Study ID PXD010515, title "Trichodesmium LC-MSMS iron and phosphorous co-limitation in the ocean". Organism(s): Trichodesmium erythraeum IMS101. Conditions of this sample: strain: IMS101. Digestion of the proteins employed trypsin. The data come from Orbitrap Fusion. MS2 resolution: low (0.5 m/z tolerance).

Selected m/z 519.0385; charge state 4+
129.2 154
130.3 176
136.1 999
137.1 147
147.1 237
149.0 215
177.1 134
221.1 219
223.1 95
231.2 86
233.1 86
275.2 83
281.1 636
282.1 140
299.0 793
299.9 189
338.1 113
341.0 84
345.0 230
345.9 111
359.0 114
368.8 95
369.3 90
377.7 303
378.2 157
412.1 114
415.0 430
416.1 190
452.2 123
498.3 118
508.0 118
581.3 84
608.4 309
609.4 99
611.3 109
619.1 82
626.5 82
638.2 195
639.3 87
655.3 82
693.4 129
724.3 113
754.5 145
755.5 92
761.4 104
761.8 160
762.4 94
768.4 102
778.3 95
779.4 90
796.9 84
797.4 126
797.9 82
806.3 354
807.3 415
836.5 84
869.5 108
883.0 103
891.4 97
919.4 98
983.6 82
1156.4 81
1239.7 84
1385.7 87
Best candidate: YGFIAHEC(+57.02)ILDLRPLKK
Reliability: near certain, 99%
Other candidates: none found
Modifications: carbamidomethylation on C8
Mass error: +0.4 ppm
Intensity explained: 24%
Bond coverage: 8 of 16
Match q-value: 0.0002
Organism: Trichodesmium erythraeum
Neutral mass: 2072.125 Da
Residues the ladder does not order: Y1-G2, F3-I4, E7-L10, L12-L15
Explained peaks: y1 = 147.1; y2 = 275.2; y6 = 754.5; y6++ = 377.7; y7 = 869.5; y11++ = 693.4; y12++ = 761.8; y13++ = 797.4; b2 = 221.1; Y immonium = 136.1; y6 isotope = 755.5